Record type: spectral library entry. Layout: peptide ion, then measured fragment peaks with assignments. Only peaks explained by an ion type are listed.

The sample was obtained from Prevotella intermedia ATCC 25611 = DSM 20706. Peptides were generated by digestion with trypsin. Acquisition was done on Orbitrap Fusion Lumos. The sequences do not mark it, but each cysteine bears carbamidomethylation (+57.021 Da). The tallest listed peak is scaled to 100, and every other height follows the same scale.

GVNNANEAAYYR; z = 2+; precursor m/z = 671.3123
129.102 ... 85 a2
136.075 ... 12 imm Y
157.097 ... 23 b2
158.092 ... 7 y1-NH3
175.118 ... 30 y1
186.087 ... 7 internal NA
201.098 ... 7 internal NN-CO
229.092 ... 30 internal NN
243.145 ... 8 a3
254.113 ... 7 b3-NH3
271.140 ... 10 b3
300.129 ... 14 internal NNA
338.181 ... 25 y2
368.156 ... 11 b4-NH3
439.193 ... 9 b5-NH3
456.220 ... 17 b5
484.217 ... 6 y3-NH3
501.245 ... 30 y3
572.282 ... 44 y4
643.319 ... 74 y5
754.348 ... 9 y6-H2O
772.361 ... 43 y6
869.382 ... 12 y7-NH3
886.404 ... 100 y7
957.440 ... 52 y8
1054.461 ... 7 y9-NH3
1055.463 ... 8 y9-NH3 13C
1071.482 ... 40 y9
1168.496 ... 13 y10-NH3
1185.523 ... 22 y10
1186.527 ... 25 y10 13C
Est. probability: 99%

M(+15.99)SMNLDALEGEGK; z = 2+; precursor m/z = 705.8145
102.054 ... 9 imm E
104.052 ... 13 imm M
129.102 ... 28 y1-H2O
147.113 ... 11 y1
171.076 ... 9 b2-CH4SO
186.124 ... 12 y2-H2O
204.134 ... 46 y2
207.080 ... 26 a2
217.064 ... 8 b2-H2O
235.075 ... 79 b2
243.134 ... 8 internal LE
246.091 ... 7 internal MN
302.117 ... 11 b3-CH4SO
333.177 ... 10 y3
348.104 ... 21 b3-H2O
366.116 ... 33 b3
390.199 ... 72 y4
480.159 ... 18 b4
501.230 ... 15 y5-H2O
519.241 ... 44 y5
593.243 ... 9 b5
632.325 ... 34 y6
697.304 ... 11 prec-NH3++
697.808 ... 11 prec-NH3++ 13C
703.362 ... 64 y7
800.381 ... 14 y8-H2O
818.389 ... 100 y8
931.472 ... 56 y9
1028.490 ... 10 y10-NH3
1045.516 ... 70 y10
1176.557 ... 38 y11
Est. probability: 99%